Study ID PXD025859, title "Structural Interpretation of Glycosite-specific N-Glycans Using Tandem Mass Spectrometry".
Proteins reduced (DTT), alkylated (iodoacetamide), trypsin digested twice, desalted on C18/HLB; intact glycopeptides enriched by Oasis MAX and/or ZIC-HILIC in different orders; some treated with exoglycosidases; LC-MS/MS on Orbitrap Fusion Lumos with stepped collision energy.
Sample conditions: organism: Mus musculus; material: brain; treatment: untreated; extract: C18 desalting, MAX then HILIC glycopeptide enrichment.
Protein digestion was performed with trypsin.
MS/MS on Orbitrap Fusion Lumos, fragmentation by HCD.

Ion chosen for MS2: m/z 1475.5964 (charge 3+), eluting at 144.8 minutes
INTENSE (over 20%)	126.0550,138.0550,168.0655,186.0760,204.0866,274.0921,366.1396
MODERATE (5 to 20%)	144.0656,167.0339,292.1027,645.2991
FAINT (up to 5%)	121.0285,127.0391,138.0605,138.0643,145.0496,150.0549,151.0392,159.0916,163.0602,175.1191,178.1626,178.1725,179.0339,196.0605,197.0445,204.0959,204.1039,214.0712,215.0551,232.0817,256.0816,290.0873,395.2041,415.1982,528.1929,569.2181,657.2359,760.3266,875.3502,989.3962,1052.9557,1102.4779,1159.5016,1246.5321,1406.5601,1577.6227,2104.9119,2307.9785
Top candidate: LDWLGNC(cam)SGLNDDSYGYR with an N-glycan of about 2320 Da, composition not settled
Match confidence: very likely
Other candidates: none close
Measured neutral mass: 4423.767 Da
Fragment matches:
HexNAc oxonium	204.0866
HexNAc fragment oxonium	138.0550
NeuAc-H2O oxonium	274.0921
HexNAc-2H2O oxonium	168.0655
HexHexNAc oxonium	366.1396
HexNAc-H2O oxonium	186.0760
NeuAc oxonium	292.1027
HexNAc fragment oxonium	144.0656
y5	645.2991
y6	760.3266
Y1	2307.9785
y11	1246.5321
y10	1159.5016
Hex2HexNAc oxonium	528.1929
y8	989.3962
b3	415.1982
y3	395.2041
immonium W	159.0916
y12	1406.5601
HexHexNAcNeuAc oxonium	657.2359
y1	175.1191
Y0	2104.9119
y7	875.3502
Y0 2+	1052.9557
y9	1102.4779
y14	1577.6227